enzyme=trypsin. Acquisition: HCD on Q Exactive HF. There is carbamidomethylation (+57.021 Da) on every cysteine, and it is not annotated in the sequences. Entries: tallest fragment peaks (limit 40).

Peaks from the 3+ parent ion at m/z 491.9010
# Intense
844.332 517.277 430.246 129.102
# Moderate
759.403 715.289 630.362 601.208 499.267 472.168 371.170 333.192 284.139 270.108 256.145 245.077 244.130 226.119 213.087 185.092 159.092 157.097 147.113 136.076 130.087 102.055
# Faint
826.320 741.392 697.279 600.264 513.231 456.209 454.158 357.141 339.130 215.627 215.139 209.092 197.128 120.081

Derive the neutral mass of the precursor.
Subtract 1.00728 from the m/z and multiply the result by 3: 1472.681 Da.

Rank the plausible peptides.
DKPDGSDEISPWK - 99%

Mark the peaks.
E immonium = 102.06, y1-H2O = 129.10, y1-NH3 = 130.09, y1 = 147.11, internal SP-CO = 157.10, W immonium = 159.09, internal SP = 185.09, internal PD = 213.09, y3++ = 215.63, b2-H2O = 226.12, b2 = 244.13, internal DE = 245.08, internal PW-CO = 256.15, internal PDG = 270.11, internal PW = 284.14, y2 = 333.19, internal PDGS = 357.14, internal SPW = 371.17, y3 = 430.25, b4 = 456.21, internal PDGSD = 472.17, y4-H2O = 499.27, b5 = 513.23, y4 = 517.28, b6 = 600.26, internal PDGSDE = 601.21, y5 = 630.36, b7-H2O = 697.28, b7 = 715.29, y6-H2O = 741.39, y6 = 759.40, b8-H2O = 826.32, b8 = 844.33